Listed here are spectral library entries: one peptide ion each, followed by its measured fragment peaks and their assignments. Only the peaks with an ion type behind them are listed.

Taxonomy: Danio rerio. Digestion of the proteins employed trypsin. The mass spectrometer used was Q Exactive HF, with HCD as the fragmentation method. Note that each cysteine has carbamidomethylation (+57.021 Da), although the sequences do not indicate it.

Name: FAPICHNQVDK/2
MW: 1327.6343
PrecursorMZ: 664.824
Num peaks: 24
110.072 58 Imm-H
120.081 191 Imm-F
129.102 154 y1-H2O
130.087 74 y1-NH3
147.113 101 y1
183.150 162 int PI-CO
191.118 205 a2
211.145 85 int PI
219.113 97 b2
262.139 108 y2
316.167 30 b3
361.209 34 y3
371.177 76 int PIC
450.707 58 y7++
489.270 28 y4
507.251 58 y8++
547.259 52 y9-NH3++
555.773 999 y9++
591.290 125 y10++
603.313 30 y5
740.368 106 y6
900.399 256 y7
1013.493 82 y8
1110.534 193 y9
Reliability: 99%

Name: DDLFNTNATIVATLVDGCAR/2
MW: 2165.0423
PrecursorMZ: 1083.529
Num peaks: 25
120.081 203 Imm-F
175.119 131 y1
216.099 102 int NT
231.061 96 b2
316.151 88 a3
344.145 439 b3
463.210 539 y4
491.215 75 b4
578.235 315 y5
677.303 294 y6
706.305 118 b6
790.391 243 y7
802.340 89 b7-H2O
874.364 111 b8-NH3
891.430 502 y8
962.475 768 y9
974.426 96 b9-H2O
1061.544 999 y10
1174.622 462 y11
1275.679 623 y12
1346.709 283 y13
1460.761 355 y14
1561.822 213 y15
1658.811 84 y16-NH3
1675.870 209 y16
Reliability: 99%

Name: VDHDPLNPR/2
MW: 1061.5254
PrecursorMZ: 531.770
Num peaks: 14
110.072 102 Imm-H
112.087 48 Imm-R-NH3
158.093 111 y1-NH3
175.119 999 y1
187.108 44 a2
272.168 37 y2
352.160 41 b3
368.120 45 int DHD
424.722 119 y7++
467.192 79 b4
482.234 47 y8++
596.354 348 y5
711.378 93 y6
830.433 61 y7-H2O
Reliability: 99%

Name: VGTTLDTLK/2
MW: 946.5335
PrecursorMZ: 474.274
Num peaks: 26
129.103 296 a2
130.087 128 y1-NH3
147.113 227 y1
157.098 358 b2
159.077 59 int GT
185.093 53 int TT-H2O
187.144 70 int TL-CO
203.104 52 int TT
215.140 59 int TL
230.151 29 a3
258.146 64 b3
260.198 73 y2
312.157 30 int TLD-H2O
330.166 70 int TLD
345.707 34 y6++
361.246 198 y3
387.225 34 y7-H2O++
415.735 517 y8-H2O++
431.213 61 int TTLD
465.271 164 prec-H2O++
476.272 195 y4
589.361 323 y5
690.405 446 y6
791.452 359 y7
830.464 460 y8-H2O
848.475 999 y8
Reliability: 99%

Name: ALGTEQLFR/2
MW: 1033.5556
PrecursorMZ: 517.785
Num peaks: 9
120.081 778 Imm-F
157.134 841 a2
175.119 338 y1
185.129 245 b2
242.150 87 b3
563.335 94 y4
692.377 182 y5
793.420 137 y6
850.445 999 y7
Reliability: 90%

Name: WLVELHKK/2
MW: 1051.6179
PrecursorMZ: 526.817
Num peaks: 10
110.072 256 Imm-H
129.103 999 y1-H2O
130.087 484 y1-NH3
147.113 924 y1
159.092 441 Imm-W
272.176 588 a2
300.170 198 b2
654.396 142 y5
753.464 666 y6
866.549 200 y7
Reliability: 98%